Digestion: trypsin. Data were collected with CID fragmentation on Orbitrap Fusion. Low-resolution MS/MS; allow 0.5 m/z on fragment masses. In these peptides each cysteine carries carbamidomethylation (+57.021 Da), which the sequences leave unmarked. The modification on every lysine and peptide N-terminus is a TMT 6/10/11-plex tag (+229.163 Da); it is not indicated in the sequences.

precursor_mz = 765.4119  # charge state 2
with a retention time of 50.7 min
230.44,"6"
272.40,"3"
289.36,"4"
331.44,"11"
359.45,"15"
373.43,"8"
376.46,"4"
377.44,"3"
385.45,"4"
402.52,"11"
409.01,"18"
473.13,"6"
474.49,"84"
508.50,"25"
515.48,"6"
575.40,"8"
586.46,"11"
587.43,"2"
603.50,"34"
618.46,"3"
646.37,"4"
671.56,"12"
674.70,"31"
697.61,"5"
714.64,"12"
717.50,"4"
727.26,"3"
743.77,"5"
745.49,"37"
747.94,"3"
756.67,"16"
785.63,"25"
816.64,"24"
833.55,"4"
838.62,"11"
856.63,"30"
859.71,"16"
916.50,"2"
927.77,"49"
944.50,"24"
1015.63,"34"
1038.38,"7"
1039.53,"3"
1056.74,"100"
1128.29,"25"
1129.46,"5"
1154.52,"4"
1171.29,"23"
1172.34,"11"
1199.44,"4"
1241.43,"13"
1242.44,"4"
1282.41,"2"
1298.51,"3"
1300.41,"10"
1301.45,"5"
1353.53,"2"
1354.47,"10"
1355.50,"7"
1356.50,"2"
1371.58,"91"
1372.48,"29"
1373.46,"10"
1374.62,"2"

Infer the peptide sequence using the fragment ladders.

Precursor: m/z 765.4119; charge: 2+; neutral mass: 1528.809 Da.

y series | from C-terminus | start H2O + H+ (19.018):
y ion 289.36: +270.34 = a gap (could be N + R, in either order)
y ion 402.52: +113.16 = L/I
y ion 515.48: +112.96 = L/I
y ion 586.46: +70.98 = A
y ion 714.64: +128.18 = Q
y ion 785.63: +70.99 = A
y ion 856.63: +71.00 = A
y ion 927.77: +71.14 = A
y ion 1056.74: +128.97 = E
From the final y ion to the full peptide (MH+): 473.08 = a gap (could be D + E, or F + P, or L/I + M, or M(+15.99) + P, after taking off the terminal +229.16, in either order)

b series, N-terminal end first, starting from the mass of a proton (1.007):
b1 359.45: +358.44 = E with the terminal +229.16
b2 474.49: +115.04 = D
b3 603.50: +129.01 = E
b4 674.70: +71.20 = A
b5 745.49: +70.79 = A
b6 816.64: +71.15 = A
b7 944.50: +127.86 = Q
b8 1015.63: +71.13 = A

The steps fix EDEAAAQALL[270.34], where a mass stands for residues that they leave open. L is written for L/I.

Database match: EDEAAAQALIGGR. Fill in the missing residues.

The gap of 270.34 is GGR, calculated 270.144.
Peptide mass: 1528.805 Da (calculated).

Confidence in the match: almost certain
Peak identities: 289.36 y3 | 402.52 y4 | 515.48 y5 | 586.46 y6 | 714.64 y7 | 785.63 y8 | 856.63 y9 | 927.77 y10 | 1056.74 y11 | 359.45 b1 | 474.49 b2 | 603.50 b3 | 674.70 b4 | 745.49 b5 | 816.64 b6 | 944.50 b7 | 1015.63 b8 | 272.40 y3-NH3 | 385.45 y4-NH3 | 697.61 y7-NH3 | 838.62 y9-H2O | 331.44 a1 | 575.40 a3 | 646.37 a4 | 717.50 a5 | 756.67 p-H2O++ | 587.43 y6 isotope